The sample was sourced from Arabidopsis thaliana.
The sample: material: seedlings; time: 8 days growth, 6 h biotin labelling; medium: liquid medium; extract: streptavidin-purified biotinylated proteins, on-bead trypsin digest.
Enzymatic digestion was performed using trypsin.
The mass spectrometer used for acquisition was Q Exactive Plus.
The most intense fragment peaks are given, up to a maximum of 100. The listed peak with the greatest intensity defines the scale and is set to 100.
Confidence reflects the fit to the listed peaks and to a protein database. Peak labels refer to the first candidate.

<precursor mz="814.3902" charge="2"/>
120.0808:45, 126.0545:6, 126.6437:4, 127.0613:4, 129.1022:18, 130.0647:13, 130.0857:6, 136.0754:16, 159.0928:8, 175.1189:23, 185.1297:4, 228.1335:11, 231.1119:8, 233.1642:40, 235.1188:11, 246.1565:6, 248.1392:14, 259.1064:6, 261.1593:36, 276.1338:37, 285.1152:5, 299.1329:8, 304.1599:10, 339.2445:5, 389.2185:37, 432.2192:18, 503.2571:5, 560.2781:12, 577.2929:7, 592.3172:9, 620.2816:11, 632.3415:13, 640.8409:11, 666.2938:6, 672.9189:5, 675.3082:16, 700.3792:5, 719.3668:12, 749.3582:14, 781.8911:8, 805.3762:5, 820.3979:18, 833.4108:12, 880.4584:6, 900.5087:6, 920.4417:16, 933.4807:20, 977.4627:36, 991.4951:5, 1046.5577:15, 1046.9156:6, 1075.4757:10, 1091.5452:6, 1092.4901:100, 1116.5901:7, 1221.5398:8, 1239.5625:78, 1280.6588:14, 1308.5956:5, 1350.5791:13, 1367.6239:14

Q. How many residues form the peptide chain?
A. Peptide length = 14 residues.

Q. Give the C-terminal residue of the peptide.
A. Arginine [R].

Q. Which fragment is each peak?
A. y1 +R (175.1189), y2 +E (304.1599), y3 +Q (432.2192), y5 +SI (632.3415), y6 +S (719.3668), y7 +N (833.4108), y8 +S (920.4417), y9 +G (977.4627), y10 +N(+0.98) (1092.4901), y11 +F (1239.5625), y11^2 (620.2816), y12 +Q (1367.6239), b2 +IF (261.1593), b3 +Q (389.2185), y11-H2O (1221.5398), y12-NH3 (1350.5791), y12-H2O^2 (675.3082), a2 (233.1642), p-H2O^2 (805.3762), internal-FQ-CO (248.1392), internal-FQ (276.1338), Imm-F (120.0808)

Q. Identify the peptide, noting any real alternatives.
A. IFQFN(+0.98)GSNSSIQER
Probability correct: 99%
Could also be: -

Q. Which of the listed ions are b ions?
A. b2 and b3.

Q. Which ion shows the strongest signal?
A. The peak at m/z 1092.4901 belongs to y10, i.e. the last 10 residues (NGSNSSIQER), charge 1+.